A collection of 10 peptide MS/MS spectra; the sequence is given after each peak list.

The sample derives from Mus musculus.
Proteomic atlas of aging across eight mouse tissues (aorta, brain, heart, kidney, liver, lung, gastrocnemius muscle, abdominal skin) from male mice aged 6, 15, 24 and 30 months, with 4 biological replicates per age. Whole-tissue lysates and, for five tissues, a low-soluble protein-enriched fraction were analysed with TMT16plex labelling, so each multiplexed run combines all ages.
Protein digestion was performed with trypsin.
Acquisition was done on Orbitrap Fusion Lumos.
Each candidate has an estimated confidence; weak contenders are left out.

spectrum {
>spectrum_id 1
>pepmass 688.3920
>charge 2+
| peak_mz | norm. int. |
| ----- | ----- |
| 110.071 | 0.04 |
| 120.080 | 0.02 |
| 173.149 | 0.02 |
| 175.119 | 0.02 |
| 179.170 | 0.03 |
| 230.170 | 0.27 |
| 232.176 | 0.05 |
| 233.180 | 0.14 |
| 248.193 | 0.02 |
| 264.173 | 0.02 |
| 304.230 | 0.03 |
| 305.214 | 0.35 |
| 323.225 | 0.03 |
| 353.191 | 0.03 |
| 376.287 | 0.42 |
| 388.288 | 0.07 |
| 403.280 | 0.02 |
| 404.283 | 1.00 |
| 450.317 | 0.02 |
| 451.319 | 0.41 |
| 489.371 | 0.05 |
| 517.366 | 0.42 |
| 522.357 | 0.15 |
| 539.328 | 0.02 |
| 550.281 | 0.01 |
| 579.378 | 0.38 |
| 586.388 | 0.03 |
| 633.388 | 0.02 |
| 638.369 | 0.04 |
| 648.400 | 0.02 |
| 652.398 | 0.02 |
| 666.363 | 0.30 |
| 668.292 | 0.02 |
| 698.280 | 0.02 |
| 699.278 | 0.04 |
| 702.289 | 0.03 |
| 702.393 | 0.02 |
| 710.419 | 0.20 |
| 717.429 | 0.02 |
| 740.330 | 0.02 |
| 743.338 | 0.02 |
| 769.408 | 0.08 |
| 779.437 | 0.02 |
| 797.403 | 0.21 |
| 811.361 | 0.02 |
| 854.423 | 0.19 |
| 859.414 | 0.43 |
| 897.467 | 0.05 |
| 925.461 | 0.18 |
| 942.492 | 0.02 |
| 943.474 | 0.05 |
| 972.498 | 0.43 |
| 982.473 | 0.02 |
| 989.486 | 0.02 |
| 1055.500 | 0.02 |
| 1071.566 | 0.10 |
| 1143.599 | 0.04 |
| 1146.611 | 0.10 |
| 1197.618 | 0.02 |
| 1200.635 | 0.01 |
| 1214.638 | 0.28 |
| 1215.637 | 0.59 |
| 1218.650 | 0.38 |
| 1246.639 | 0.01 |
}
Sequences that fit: {"[+304.2071]-VIC[+45.9877]MGAK[+304.2071]": "highly likely"}
Ion assignments: 451.319 y(1), 522.357 y(2), 579.378 y(3), 710.419 y(4), 859.414 y(5), 972.498 y(6), 404.283 b(1), 517.366 b(2), 666.363 b(3), 797.403 b(4), 854.423 b(5), 925.461 b(6), 376.287 a(1), 489.371 a(2), 638.369 a(3), 769.408 a(4), 897.467 a(6), 305.214 intact tag

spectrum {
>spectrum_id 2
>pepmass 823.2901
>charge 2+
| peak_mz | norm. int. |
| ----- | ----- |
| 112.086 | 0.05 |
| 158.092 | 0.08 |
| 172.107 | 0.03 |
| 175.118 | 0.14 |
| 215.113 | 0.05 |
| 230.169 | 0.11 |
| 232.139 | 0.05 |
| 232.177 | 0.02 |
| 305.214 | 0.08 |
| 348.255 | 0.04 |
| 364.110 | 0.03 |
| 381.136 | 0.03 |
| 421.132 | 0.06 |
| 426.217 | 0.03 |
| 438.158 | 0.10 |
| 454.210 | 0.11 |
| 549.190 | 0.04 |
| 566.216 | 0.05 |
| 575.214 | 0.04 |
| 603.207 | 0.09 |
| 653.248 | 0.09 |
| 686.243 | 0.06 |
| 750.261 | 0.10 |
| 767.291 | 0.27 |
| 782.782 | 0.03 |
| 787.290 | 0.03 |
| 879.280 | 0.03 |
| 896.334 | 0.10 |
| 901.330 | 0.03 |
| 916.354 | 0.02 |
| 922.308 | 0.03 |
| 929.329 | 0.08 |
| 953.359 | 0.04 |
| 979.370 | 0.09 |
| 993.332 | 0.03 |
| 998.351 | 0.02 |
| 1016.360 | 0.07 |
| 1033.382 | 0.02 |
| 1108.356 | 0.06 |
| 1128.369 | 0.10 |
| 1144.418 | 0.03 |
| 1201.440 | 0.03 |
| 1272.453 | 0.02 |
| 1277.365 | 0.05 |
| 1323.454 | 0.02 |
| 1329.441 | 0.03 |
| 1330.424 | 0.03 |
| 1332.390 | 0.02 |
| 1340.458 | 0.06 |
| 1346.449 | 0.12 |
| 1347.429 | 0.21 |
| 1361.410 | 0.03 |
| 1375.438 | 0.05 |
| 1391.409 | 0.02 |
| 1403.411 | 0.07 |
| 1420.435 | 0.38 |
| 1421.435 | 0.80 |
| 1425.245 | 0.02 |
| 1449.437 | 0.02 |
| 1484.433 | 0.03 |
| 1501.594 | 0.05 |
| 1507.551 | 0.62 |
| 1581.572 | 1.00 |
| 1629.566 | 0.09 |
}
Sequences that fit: {"[+304.2071]-C[+45.9877]C[+45.9877]M[+15.9949]ENSQGC[+45.9877]GR": "highly likely"}
Ion assignments: 175.118 y(1), 232.139 y(2), 381.136 y(3), 438.158 y(4), 566.216 y(5), 653.248 y(6), 767.291 y(7), 896.334 y(8), 454.210 b(1), 603.207 b(2), 879.280 b(4), 993.332 b(5), 158.092 y(1)-NH3, 215.113 y(2)-NH3, 364.110 y(3)-NH3, 421.132 y(4)-NH3, 549.190 y(5)-NH3, 750.261 y(7)-NH3, 979.370 y(9)-CH4SO, 1128.369 y(10)-CH4SO, 686.243 b(3)-CH4SO, 929.329 b(5)-CH4SO, 1016.360 b(6)-CH4SO, 1144.418 b(7)-CH4SO, 1201.440 b(8)-CH4SO, 426.217 a(1), 575.214 a(2), 112.086 imm R-NH3, 305.214 intact tag

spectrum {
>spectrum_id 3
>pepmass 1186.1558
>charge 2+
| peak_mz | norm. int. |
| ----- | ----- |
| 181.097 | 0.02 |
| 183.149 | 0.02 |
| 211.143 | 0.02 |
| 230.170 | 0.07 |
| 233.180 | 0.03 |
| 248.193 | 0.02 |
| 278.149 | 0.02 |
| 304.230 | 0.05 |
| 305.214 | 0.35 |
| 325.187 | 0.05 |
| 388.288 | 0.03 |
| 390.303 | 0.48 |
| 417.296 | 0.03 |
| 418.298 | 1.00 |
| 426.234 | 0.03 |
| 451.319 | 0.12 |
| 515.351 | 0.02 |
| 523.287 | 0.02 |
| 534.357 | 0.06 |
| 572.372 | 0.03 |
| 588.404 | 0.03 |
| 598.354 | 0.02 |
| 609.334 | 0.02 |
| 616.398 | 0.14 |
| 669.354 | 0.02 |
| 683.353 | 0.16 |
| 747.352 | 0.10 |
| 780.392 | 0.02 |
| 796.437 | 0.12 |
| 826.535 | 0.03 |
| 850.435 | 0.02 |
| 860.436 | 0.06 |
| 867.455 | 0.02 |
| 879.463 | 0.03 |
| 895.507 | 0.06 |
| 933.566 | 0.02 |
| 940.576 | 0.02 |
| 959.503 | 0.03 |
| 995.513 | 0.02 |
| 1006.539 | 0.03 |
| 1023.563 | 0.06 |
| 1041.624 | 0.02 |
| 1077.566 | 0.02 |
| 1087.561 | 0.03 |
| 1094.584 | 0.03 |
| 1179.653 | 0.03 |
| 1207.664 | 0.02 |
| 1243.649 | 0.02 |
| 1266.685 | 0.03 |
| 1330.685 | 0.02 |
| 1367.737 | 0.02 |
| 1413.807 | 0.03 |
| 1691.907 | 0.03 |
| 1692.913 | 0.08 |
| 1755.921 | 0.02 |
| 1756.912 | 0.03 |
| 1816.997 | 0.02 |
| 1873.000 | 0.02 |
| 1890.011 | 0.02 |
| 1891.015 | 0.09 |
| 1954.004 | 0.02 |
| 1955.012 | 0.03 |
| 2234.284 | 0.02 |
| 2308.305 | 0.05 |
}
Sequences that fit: {"[+304.2071]-IPTPLNTSGVQVIC[+45.9877]M[+15.9949]K[+304.2071]": "highly likely"}
Ion assignments: 451.319 y(1), 598.354 y(2), 747.352 y(3), 860.436 y(4), 959.503 y(5), 1087.561 y(6), 1243.649 y(8), 1330.685 y(9), 1755.921 y(13), 1954.004 y(15), 418.298 b(1), 515.351 b(2), 616.398 b(3), 826.535 b(5), 940.576 b(6), 1041.624 b(7), 534.357 y(2)-CH4SO, 683.353 y(3)-CH4SO, 796.437 y(4)-CH4SO, 895.507 y(5)-CH4SO, 1023.563 y(6)-CH4SO, 1179.653 y(8)-CH4SO, 1266.685 y(9)-CH4SO, 1367.737 y(10)-CH4SO, 1691.907 y(13)-CH4SO, 1890.011 y(15)-CH4SO, 1756.912 b(14)-NH3, 390.303 a(1), 588.404 a(3), 183.149 internal PL-CO, 211.143 internal PL, 325.187 internal PLN, 426.234 internal TPLN, 523.287 internal PTPLN, 305.214 intact tag, 1955.012 y(15) iso1

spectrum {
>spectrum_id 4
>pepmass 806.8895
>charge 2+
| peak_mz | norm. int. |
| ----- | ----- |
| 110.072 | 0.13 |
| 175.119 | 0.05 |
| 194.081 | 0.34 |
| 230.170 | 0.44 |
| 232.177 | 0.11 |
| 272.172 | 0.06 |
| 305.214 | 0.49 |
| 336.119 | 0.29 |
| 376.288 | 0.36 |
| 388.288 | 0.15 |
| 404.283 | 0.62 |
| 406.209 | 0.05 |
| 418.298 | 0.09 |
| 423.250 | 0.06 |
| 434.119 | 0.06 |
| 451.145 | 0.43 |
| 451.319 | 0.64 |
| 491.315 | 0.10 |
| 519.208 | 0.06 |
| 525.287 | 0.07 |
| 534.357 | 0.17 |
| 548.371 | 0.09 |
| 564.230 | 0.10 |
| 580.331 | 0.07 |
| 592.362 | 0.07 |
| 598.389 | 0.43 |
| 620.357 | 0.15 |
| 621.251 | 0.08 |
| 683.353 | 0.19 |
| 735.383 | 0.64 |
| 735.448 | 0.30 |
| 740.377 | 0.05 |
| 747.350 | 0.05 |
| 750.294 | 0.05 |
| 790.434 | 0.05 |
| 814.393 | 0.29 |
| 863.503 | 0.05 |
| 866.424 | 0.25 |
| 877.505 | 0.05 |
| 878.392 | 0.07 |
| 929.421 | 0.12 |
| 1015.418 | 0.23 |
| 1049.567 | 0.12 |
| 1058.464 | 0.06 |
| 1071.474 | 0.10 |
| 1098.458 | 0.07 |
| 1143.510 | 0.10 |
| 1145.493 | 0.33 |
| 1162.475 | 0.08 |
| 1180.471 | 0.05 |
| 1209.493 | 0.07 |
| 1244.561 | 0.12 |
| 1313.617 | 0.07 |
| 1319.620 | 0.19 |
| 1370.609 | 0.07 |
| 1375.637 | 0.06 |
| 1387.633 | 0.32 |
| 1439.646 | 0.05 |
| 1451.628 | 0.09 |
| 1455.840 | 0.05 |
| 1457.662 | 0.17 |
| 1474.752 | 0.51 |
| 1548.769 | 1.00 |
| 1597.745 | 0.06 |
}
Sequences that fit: {"[+304.2071]-VSEDMC[+45.9877]M[+15.9949]K[+304.2071]": "highly likely"}
Ion assignments: 451.319 y(1), 747.350 y(3), 878.392 y(4), 1209.493 y(7), 404.283 b(1), 491.315 b(2), 620.357 b(3), 735.383 b(4), 866.424 b(5), 1015.418 b(6), 534.357 y(2)-CH4SO, 683.353 y(3)-CH4SO, 814.393 y(4)-CH4SO, 929.421 y(5)-CH4SO, 1058.464 y(6)-CH4SO, 1145.493 y(7)-CH4SO, 1098.458 b(7)-CH4SO, 376.288 a(1), 592.362 a(3), 305.214 intact tag

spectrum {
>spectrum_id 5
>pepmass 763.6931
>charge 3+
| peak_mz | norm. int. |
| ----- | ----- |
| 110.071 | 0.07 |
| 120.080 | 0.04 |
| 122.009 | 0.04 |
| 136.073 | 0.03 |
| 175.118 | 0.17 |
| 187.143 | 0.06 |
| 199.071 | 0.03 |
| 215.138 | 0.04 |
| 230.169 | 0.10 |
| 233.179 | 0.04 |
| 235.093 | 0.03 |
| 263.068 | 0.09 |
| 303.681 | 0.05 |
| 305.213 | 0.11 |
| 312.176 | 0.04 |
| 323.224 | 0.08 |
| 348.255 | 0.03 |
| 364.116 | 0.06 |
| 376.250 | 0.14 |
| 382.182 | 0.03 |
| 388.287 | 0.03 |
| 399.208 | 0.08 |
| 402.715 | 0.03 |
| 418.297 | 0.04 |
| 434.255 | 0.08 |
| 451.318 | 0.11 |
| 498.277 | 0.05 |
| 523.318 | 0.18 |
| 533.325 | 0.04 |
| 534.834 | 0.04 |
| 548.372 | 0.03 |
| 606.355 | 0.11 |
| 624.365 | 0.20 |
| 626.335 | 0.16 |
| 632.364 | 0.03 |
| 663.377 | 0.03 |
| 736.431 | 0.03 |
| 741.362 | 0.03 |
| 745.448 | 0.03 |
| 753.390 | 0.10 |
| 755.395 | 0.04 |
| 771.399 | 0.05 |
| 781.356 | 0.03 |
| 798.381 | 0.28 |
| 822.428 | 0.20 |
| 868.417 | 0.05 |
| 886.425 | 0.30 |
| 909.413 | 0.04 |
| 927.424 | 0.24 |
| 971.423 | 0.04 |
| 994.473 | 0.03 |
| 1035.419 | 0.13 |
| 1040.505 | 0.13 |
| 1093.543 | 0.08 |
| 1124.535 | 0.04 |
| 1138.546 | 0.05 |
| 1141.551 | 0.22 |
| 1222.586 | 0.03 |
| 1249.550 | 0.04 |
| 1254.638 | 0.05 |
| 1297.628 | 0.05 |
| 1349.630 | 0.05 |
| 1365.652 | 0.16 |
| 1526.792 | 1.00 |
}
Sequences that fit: {"[+304.2071]-AFTM[+15.9949]DC[+45.9877]ITLEGDQVSHR": "highly likely"}
Ion assignments: 175.118 y(1), 312.176 y(2), 399.208 y(3), 498.277 y(4), 626.335 y(5), 741.362 y(6), 798.381 y(7), 927.424 y(8), 1040.505 y(9), 1141.551 y(10), 1254.638 y(11), 376.250 b(1), 523.318 b(2), 624.365 b(3), 771.399 b(4), 886.425 b(5), 1035.419 b(6), 1249.550 b(8), 382.182 y(3)-NH3, 781.356 y(7)-NH3, 909.413 y(8)-H2O, 1124.535 y(10)-NH3, 606.355 b(3)-H2O, 753.390 b(4)-H2O, 822.428 b(5)-CH4SO, 868.417 b(5)-H2O, 971.423 b(6)-CH4SO, 348.255 a(1), 187.143 internal IT-CO, 215.138 internal IT, 263.068 internal M[+15.9949]D, 364.116 internal TM[+15.9949]D, 110.071 imm H, 120.080 imm F, 305.213 intact tag

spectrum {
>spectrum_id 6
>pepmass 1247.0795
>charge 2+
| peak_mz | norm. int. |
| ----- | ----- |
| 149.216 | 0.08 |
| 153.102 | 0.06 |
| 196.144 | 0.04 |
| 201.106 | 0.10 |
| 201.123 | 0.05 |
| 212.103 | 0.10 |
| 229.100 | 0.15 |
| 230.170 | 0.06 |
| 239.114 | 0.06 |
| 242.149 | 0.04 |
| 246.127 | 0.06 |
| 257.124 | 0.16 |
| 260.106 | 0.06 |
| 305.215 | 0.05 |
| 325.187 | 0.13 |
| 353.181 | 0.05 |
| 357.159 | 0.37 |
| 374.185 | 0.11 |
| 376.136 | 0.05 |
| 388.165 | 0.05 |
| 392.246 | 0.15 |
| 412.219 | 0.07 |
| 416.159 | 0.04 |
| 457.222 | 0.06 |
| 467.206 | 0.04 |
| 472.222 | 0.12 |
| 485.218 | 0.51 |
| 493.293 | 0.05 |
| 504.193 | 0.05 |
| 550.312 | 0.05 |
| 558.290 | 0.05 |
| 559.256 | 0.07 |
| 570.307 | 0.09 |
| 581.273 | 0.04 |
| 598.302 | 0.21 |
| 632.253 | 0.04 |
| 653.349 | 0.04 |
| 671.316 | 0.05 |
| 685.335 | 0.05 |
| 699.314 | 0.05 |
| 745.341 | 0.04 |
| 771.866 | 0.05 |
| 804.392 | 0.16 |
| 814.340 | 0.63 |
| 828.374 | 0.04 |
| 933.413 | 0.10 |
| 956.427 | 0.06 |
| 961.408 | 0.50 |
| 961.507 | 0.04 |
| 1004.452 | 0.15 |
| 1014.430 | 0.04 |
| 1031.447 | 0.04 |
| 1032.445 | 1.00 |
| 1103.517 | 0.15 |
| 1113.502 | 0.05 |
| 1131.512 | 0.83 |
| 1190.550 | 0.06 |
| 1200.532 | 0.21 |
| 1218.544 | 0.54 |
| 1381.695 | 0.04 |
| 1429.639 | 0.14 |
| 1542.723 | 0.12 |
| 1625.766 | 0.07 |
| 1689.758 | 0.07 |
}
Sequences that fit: {"[+304.2071]-STGC[+45.9877]DFAVSPNLM[+15.9949]PMQQIST": "highly likely"}
Ion assignments: 804.392 y(7), 392.246 b(1), 493.293 b(2), 550.312 b(3), 699.314 b(4), 814.340 b(5), 961.408 b(6), 1032.445 b(7), 1131.512 b(8), 1218.544 b(9), 1429.639 b(11), 1542.723 b(12), 1689.758 b(13), 558.290 y(5)-H2O, 933.413 y(8)-H2O, 1014.430 b(7)-H2O, 1113.502 b(8)-H2O, 1200.532 b(9)-H2O, 1625.766 b(13)-CH4SO, 671.316 a(4), 1004.452 a(7), 1103.517 a(8), 1190.550 a(9), 201.106 internal PM-CO, 201.123 internal IS, 212.103 internal PN, 229.100 internal PM, 242.149 internal QI, 257.124 internal QQ, 260.106 internal MQ, 325.187 internal PNL, 357.159 internal PMQ, 376.136 internal M[+15.9949]PM, 388.165 internal MQQ, 412.219 internal SPNL, 472.222 internal PNLM[+15.9949], 485.218 internal PMQQ, 504.193 internal M[+15.9949]PMQ, 598.302 internal PMQQI, 685.335 internal PMQQIS, 305.215 intact tag

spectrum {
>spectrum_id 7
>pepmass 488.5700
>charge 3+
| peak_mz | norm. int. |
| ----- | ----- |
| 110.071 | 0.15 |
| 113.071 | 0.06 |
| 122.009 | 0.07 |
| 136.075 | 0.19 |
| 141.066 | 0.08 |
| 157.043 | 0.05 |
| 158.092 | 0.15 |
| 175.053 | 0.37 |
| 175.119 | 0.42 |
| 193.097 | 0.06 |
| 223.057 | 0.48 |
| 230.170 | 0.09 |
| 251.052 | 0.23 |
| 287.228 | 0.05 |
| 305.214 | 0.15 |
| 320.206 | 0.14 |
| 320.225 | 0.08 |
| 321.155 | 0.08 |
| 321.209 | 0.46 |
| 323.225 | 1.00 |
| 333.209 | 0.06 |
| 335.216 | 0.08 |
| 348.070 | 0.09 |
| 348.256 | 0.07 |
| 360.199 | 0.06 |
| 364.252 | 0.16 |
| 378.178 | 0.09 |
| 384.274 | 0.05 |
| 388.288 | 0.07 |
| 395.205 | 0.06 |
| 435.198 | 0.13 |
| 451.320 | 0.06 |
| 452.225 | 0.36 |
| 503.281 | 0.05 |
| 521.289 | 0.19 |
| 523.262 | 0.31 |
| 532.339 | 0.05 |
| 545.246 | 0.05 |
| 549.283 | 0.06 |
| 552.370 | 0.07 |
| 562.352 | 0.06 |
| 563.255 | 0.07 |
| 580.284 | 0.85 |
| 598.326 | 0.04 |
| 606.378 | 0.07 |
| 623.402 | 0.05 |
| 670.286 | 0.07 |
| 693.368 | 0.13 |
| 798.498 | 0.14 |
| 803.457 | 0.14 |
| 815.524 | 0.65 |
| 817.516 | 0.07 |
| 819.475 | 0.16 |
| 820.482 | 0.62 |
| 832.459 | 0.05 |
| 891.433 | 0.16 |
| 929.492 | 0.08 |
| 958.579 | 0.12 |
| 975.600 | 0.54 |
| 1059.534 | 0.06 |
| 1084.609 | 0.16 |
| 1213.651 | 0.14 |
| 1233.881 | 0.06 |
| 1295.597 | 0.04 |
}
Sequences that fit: {"[+304.2071]-TC[+45.9877]ESLGAGGYR": "highly likely"}
Ion assignments: 175.119 y(1), 395.205 y(3), 452.225 y(4), 523.262 y(5), 580.284 y(6), 693.368 y(7), 158.092 y(1)-NH3, 321.155 y(2)-NH3, 378.178 y(3)-NH3, 435.198 y(4)-NH3, 563.255 y(6)-NH3, 891.433 y(9)-H2O, 136.075 imm Y, 305.214 intact tag

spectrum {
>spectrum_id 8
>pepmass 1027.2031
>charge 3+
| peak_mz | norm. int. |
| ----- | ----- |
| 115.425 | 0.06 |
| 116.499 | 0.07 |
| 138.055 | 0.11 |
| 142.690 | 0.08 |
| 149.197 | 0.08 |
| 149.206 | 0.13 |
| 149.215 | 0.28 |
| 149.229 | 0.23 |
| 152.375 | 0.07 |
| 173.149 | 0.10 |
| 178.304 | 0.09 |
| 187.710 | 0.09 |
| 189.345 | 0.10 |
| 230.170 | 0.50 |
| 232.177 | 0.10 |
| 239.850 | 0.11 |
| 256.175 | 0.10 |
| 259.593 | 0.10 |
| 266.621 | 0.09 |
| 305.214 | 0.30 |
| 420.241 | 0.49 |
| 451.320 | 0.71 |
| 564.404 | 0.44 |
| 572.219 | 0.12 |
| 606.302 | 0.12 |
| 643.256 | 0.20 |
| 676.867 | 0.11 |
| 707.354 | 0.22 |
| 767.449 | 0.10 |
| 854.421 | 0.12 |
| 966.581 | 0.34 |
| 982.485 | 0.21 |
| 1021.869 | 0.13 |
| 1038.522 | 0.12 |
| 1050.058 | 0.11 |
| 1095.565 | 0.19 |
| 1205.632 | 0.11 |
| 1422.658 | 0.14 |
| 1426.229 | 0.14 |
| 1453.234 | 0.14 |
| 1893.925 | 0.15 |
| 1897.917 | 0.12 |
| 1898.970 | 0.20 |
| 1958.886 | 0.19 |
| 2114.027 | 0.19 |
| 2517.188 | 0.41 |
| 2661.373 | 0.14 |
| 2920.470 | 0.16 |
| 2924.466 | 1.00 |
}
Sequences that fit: {"[TMTpro]-DGETFQLMGLYGREPDLSSDIK[TMTpro]": "highly likely"}
Explained intensity: 35%
Bonds covered: 9 of 21
Residues the ladder does not order: G2-E3, M8-D16, L17-D20
Ion assignments: 451.320 y(1), 564.404 y(2), 966.581 y(6), 420.241 b(1), 606.302 b(3), 707.354 b(4), 854.421 b(5), 982.485 b(6), 1095.565 b(7), 2114.027 b(16), 305.214 intact tag

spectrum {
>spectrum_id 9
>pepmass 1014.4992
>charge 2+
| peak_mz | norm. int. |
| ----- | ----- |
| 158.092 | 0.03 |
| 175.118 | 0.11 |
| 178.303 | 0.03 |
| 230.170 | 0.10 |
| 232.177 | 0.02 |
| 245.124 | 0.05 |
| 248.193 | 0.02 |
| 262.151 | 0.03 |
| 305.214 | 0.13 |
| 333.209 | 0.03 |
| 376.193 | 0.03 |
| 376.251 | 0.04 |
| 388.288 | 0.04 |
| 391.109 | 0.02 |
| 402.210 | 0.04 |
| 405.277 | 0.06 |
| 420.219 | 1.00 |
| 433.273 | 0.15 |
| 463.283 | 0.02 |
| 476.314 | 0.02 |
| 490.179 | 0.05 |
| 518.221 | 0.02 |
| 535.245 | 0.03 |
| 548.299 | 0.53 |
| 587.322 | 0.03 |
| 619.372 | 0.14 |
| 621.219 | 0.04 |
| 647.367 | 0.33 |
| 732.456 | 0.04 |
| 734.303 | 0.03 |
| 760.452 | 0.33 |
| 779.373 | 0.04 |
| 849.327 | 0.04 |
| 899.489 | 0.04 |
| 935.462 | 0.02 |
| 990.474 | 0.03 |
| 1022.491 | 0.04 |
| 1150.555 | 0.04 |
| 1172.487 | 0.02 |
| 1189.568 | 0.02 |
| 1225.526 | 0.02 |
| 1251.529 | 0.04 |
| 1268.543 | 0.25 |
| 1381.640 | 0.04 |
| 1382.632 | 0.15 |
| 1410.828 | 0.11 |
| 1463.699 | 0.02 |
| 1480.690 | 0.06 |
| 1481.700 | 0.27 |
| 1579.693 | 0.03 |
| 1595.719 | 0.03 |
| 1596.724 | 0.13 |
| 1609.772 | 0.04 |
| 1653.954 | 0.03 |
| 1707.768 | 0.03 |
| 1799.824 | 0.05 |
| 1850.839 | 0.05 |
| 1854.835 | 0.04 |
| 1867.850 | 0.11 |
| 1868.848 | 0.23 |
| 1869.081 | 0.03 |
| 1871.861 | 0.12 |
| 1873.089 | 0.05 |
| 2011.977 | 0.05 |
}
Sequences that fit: {"[+304.2071]-QDVLPC[+45.9877]SGVMLDGTSR": "highly likely"}
Ion assignments: 175.118 y(1), 262.151 y(2), 420.219 y(4), 535.245 y(5), 779.373 y(7), 935.462 y(9), 1022.491 y(10), 1268.543 y(12), 1480.690 y(14), 1595.719 y(15), 433.273 b(1), 548.299 b(2), 647.367 b(3), 760.452 b(4), 1150.555 b(8), 158.092 y(1)-NH3, 245.124 y(2)-NH3, 402.210 y(4)-H2O, 518.221 y(5)-NH3, 405.277 a(1), 619.372 a(3), 732.456 a(4), 391.109 internal PC[+45.9877]SG, 490.179 internal PC[+45.9877]SGV, 621.219 internal PC[+45.9877]SGVM, 305.214 intact tag

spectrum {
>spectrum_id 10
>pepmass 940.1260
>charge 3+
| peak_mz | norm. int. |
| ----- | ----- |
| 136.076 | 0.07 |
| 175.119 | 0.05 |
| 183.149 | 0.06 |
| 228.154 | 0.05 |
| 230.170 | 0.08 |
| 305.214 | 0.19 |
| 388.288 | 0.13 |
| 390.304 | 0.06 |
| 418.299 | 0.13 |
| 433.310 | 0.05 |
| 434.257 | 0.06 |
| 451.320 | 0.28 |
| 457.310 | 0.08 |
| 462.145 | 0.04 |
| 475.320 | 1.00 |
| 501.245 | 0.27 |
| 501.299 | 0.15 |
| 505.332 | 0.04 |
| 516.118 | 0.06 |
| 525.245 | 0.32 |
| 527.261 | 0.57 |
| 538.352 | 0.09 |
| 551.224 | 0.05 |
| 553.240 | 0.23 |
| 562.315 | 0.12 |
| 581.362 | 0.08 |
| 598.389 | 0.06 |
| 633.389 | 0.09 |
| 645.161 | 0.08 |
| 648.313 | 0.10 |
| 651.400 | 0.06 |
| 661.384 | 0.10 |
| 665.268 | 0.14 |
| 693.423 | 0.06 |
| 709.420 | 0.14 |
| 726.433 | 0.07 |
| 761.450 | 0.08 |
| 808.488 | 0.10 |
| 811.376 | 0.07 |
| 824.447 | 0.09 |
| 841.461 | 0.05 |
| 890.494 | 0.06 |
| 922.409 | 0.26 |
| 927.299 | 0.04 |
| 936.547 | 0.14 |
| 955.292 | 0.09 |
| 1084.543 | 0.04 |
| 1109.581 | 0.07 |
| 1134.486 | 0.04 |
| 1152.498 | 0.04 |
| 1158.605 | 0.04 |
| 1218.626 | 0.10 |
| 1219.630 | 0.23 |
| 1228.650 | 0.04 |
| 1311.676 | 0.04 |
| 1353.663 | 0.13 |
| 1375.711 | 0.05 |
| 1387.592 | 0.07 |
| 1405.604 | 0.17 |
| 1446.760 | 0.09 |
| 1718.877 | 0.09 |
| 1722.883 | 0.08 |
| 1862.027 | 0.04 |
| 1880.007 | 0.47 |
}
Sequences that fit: {"[+304.2071]-LYQVQYEM[+15.9949]PLC[+45.9877]DQDSTSK[+304.2071]": "highly likely"}
Ion assignments: 451.320 y(1), 538.352 y(2), 726.433 y(4), 841.461 y(5), 1084.543 y(7), 418.299 b(1), 581.362 b(2), 709.420 b(3), 808.488 b(4), 936.547 b(5), 1228.650 b(7), 433.310 y(1)-H2O, 390.304 a(1), 136.076 imm Y, 305.214 intact tag